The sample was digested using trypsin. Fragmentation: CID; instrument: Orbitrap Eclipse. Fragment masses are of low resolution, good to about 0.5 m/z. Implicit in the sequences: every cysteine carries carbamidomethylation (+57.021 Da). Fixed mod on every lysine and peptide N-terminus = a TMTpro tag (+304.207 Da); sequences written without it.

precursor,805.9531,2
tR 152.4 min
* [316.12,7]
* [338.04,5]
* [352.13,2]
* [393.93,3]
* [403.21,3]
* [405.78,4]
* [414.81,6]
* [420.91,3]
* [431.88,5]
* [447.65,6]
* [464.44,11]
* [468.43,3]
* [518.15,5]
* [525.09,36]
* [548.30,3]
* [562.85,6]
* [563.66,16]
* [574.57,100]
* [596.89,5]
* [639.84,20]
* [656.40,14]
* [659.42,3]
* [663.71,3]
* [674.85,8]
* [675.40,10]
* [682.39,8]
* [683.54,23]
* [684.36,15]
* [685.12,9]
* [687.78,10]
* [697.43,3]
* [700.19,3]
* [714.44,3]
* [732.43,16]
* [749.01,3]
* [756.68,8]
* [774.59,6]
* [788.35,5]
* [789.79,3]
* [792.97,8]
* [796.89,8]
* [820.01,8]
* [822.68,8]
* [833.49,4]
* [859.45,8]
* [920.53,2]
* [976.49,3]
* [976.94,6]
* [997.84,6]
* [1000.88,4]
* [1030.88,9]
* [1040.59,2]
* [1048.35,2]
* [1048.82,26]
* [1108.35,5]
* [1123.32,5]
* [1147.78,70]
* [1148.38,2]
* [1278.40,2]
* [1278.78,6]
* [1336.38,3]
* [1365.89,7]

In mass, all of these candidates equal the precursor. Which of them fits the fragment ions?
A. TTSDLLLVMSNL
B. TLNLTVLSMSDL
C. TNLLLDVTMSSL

A: TTSDLLLVMSNL.

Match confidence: 99%
Ions assigned: y4 at 464.44; y5 at 563.66; y7 at 789.79; b5 at 822.68; b7 at 1048.82; b8 at 1147.78; b9 at 1278.78; b10 at 1365.89; b7-H2O at 1030.88; parent-H2O^2 at 796.89